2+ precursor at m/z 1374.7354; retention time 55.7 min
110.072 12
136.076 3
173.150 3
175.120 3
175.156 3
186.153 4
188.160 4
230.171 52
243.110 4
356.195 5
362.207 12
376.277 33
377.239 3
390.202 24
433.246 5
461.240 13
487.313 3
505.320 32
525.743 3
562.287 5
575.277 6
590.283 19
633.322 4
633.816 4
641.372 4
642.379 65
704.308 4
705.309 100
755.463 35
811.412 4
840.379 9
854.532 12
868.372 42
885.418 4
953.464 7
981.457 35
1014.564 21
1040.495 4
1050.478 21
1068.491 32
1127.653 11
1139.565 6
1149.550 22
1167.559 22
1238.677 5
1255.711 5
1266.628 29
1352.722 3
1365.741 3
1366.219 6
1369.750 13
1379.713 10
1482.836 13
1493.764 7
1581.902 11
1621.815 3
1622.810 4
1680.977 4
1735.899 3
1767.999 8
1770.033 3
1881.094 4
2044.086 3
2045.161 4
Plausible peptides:
* [+229.1629]-C[+57.0215]AEDYLSVVLNQLC[+57.0215]VLHEK[+229.1629] | very strong
Modified residues: a TMT 6/10/11-plex tag on the N-terminus, carbamidomethylation on C1, carbamidomethylation on C14 and a TMT 6/10/11-plex tag on K19
Calculated monoisotopic mass: 2747.4392 Da
Cleavages seen: 18 of 18
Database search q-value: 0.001
Measured neutral mass: 2747.456 Da
Termini: one end was not made by the enzyme
Order taken from the database: none
Ions assigned:
* 376.277 = y1
* 505.320 = y2
* 642.379 = y3
* 755.463 = y4
* 854.532 = y5
* 1014.564 = y6
* 1127.653 = y7
* 1255.711 = y8
* 1369.750 = y9
* 1482.836 = y10
* 1581.902 = y11
* 1680.977 = y12
* 1767.999 = y13
* 1881.094 = y14
* 390.202 = b1
* 461.240 = b2
* 590.283 = b3
* 705.309 = b4
* 868.372 = b5
* 981.457 = b6
* 1068.491 = b7
* 1167.559 = b8
* 1266.628 = b9
* 1379.713 = b10
* 1493.764 = b11
* 1621.815 = b12
* 487.313 = y2-H2O
* 1238.677 = y8-NH3
* 1352.722 = y9-NH3
* 1050.478 = b7-H2O
* 1149.550 = b8-H2O
* 362.207 = a1
* 433.246 = a2
* 562.287 = a3
* 840.379 = a5
* 953.464 = a6
* 1040.495 = a7
* 1139.565 = a8
* 1366.219 = parent-NH3²⁺
* 243.110 = internal-NQ
* 356.195 = internal-LNQ
* 110.072 = immonium H
* 136.076 = immonium Y
* 230.171 = cleaved tag
* 1622.810 = b12 isotope

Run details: The biological source of the sample is Homo sapiens. Experimental condition: run type: fraction series; material: synovial tissue; mixed groups: rheumatoid arthritis pools and osteoarthritis pools; extract: high pH reversed-phase peptide fraction. Proteins were subjected to digestion with trypsin. Mass spectrometer Q Exactive, fragmentation HCD.